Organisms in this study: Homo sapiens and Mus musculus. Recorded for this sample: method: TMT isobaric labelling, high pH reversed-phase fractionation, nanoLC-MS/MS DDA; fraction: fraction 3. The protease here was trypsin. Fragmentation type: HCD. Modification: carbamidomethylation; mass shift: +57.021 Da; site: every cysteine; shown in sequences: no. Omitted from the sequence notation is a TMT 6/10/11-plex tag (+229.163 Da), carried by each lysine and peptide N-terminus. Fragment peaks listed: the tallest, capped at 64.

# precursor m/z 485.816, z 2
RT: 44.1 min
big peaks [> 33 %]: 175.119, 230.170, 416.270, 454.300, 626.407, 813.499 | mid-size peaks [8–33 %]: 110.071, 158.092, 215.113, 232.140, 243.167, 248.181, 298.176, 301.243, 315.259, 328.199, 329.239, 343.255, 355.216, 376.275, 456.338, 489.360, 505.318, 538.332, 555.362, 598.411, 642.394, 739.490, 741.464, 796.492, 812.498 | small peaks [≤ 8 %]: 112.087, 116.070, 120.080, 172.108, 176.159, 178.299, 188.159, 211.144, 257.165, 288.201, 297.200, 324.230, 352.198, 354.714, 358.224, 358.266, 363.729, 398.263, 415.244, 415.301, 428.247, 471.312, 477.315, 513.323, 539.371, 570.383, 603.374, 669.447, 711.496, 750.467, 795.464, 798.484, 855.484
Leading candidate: VSPLIGR, 0.95
PTMs: only the fixed ones
Theoretical neutral mass: 969.6174 Da
Share of listed intensity explained: 51%
Cleavages seen: 6 of 6
Precursor neutral mass: 969.617 Da
Residues the ladder does not order: none
Fragment annotation: intact tag (230.17), b4 (626.41), y1 (175.12), b2 (416.27), b1 (329.24), y6 (642.39), a4 (598.41), y1-17 (158.09), a1 (301.24), y5 (555.36), y2-17 (215.11), b5 (739.49), int. SPL (298.18), y3-17 (328.20), y2 (232.14), y5-17 (538.33), R-17 immonium (112.09), b2-18 (398.26), a5 (711.50), int. PLI (324.23), b3 (513.32)